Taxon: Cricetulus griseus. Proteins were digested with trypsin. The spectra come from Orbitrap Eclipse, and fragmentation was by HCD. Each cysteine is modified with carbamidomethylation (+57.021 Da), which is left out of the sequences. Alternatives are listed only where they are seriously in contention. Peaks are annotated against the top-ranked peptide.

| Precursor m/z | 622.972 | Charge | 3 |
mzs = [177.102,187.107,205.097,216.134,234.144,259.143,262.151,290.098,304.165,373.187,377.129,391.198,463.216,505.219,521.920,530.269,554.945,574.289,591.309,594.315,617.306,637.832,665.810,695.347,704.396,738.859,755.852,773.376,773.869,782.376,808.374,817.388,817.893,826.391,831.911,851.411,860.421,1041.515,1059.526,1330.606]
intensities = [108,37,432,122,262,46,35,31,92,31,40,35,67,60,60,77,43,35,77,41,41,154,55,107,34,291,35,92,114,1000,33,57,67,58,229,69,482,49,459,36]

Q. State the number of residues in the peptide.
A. Length: 17 residues.

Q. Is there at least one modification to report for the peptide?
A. None to report.

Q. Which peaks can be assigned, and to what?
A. 234.14: y2 +SK | 463.22: y4 +ND | 591.31: y5 +K | 704.40: y6 +I | 1059.53: y9 +PEE | 530.27: y9^2 | 594.32: y10^2 +K | 637.83: y11^2 +S | 695.35: y12^2 +D | 738.86: y13^2 +S | 782.38: y14^2 +S | 521.92: y14^3 | 831.91: y15^2 +V | 554.95: y15^3 | 860.42: y16^2 +G | 205.10: b2 +FG | 304.17: b3 +V | 391.20: b4 +S | 817.39: b15^2 | 216.13: y2-H2O | 1041.52: y9-H2O | 773.38: y14-H2O^2 | 773.87: y14-NH3^2 | 851.41: y16-H2O^2 | 373.19: b4-H2O | 177.10: a2 | 187.11: internal-VS | 290.10: internal-SSD | 377.13: internal-SSDS | 817.89: b15^2 13C

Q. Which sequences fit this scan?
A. FGVSSDSKPEEIKNDSK
Estimated confidence: firm